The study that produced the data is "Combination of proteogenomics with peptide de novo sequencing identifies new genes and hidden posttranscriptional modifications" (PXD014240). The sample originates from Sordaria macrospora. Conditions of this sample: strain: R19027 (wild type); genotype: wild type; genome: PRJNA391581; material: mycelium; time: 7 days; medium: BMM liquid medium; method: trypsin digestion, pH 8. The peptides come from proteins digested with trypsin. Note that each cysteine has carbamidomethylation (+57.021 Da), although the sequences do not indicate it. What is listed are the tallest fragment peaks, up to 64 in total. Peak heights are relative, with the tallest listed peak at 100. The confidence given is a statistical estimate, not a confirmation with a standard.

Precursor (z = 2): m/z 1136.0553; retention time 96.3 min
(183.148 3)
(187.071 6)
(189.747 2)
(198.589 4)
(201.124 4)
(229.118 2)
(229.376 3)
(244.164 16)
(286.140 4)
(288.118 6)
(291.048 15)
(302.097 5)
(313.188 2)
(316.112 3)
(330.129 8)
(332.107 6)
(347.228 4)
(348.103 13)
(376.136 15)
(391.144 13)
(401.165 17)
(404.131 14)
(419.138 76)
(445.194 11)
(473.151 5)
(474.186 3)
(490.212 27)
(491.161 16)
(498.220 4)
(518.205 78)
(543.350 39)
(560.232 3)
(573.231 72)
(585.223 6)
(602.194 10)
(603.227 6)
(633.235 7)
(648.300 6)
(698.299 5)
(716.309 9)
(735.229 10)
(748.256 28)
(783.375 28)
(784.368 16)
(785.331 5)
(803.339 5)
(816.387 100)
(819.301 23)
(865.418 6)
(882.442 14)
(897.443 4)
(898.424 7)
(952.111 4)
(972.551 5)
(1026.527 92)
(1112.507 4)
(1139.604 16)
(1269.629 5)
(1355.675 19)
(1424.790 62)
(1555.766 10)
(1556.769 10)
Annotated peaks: 244.164 y(2) +PK, 648.300 y(5) +AW[+31.9898]D, 816.387 y(7) +PA, 1026.527 y(9) +PI, 1139.604 y(10) +L, 1355.675 y(12) +SE, 187.071 b(2) +DA, 316.112 b(3) +E, 474.186 b(5) +TG, 603.227 b(6) +E, 716.309 b(7) +L, 803.339 b(8) +S, 560.232 y(4)-NH3, 585.223 b(6)-H2O, 698.299 b(7)-H2O, 785.331 b(8)-H2O, 898.424 b(9)-H2O, 288.118 a(3), 573.231 internal PAAW[+31.9898]D
Top candidate: DAETGELSLSELPIPAAW[+31.9898]DPK
P(correct): 85%
Chemical formula: C100H155N23O37
Calculated monoisotopic mass: 2270.0954 Da
Mass error: +0.3 ppm
Bonds covered: 12 of 20
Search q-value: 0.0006
Protein: Beta-lactamase-related domain-containing protein (SMACR_05655, A0A8S8ZLG5)
Protein positions: 258-278
Measured neutral mass: 2270.096 Da